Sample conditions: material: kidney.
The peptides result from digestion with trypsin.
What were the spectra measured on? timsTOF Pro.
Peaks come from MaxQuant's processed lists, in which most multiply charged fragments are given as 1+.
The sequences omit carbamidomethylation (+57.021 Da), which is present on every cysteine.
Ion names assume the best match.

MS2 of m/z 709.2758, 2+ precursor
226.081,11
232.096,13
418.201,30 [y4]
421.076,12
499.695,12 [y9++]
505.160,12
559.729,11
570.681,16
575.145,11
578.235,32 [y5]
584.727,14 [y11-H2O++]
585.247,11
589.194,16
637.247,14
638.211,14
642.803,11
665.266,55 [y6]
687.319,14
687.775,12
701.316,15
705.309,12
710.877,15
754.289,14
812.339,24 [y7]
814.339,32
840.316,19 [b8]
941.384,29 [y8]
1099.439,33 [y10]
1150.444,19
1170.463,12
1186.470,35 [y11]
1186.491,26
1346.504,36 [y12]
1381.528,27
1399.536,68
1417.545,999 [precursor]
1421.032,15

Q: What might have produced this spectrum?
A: ACSTGEFSCAN[Deamidated]GR - probable, 90%

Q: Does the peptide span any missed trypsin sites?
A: Zero.

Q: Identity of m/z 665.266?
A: Peak at m/z 665.266, assigned y6: the last 6 residues (SCANGR), charge 1+.

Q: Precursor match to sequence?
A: Against the calculated m/z of 709.2772, the error is -2.0 ppm.